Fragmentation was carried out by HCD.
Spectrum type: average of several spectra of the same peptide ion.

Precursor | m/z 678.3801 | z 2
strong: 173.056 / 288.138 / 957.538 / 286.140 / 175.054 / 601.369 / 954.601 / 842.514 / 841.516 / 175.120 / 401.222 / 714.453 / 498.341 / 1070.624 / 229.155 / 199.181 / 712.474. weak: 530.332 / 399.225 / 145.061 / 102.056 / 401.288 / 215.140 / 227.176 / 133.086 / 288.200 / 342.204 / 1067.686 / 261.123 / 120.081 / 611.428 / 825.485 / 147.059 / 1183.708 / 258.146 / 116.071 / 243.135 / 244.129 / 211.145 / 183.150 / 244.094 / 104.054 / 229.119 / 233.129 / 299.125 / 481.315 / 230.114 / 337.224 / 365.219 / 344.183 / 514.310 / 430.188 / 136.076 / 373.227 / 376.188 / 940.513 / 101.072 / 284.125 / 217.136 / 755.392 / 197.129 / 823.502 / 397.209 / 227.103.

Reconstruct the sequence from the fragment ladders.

Precursor at m/z 678.3801 and 2+, hence neutral mass 1354.746 Da.

y fragments, read from the C-terminus, starting with one water and one proton (19.018):
y1 175.120: +156.102 = R
y2 288.200: +113.080 = L/I
y3 401.288: +113.088 = L/I
y4 530.332: +129.044 = E
y5 601.369: +71.037 = A
y6 714.453: +113.084 = L/I
y7 842.514: +128.061 = Q
y8 957.538: +115.024 = D
y9 1070.624: +113.086 = L/I
y10 1183.708: +113.084 = L/I
Step from the last y ion to MH+: 172.04 = a gap that could be D + G

b-ion series, N-terminus onward, starting at 1.007 (a proton):
b? 173.056: +172.049 = a gap that could be D + G
b? 286.140: +113.084 = L/I
b? 399.225: +113.085 = L/I
b? 755.392: +356.167 = a gap of unknown composition

So far the sequence reads <gap 172.049>LLDQLAELLR, with masses in place of the unread parts. I and L are not distinguished.

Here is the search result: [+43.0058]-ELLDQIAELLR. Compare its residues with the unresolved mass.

The gap of 172.049 is [+43.0058]-E, calculated 172.048.
Calculated mass 1354.746 Da; observed 1354.746 Da.

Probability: 99%
Labelled peaks: imm Q = 101.072 | imm E = 102.056 | a1 = 145.061 | b1 = 173.056 | y1 = 175.120 | LL-CO internal = 199.181 | EL-CO internal = 215.140 | LL internal = 227.176 | LD internal = 229.119 | EL internal = 243.135 | DQ internal = 244.094 | a2 = 258.146 | b2 = 286.140 | y2 = 288.200 | LLD internal = 342.204 | b3 = 399.225 | y3 = 401.288 | y4 = 530.332 | y5 = 601.369 | y6 = 714.453 | b6 = 755.392 | y7-NH3 = 825.485 | y7 = 842.514 | y8-NH3 = 940.513 | y8 = 957.538 | y9 = 1070.624 | y10 = 1183.708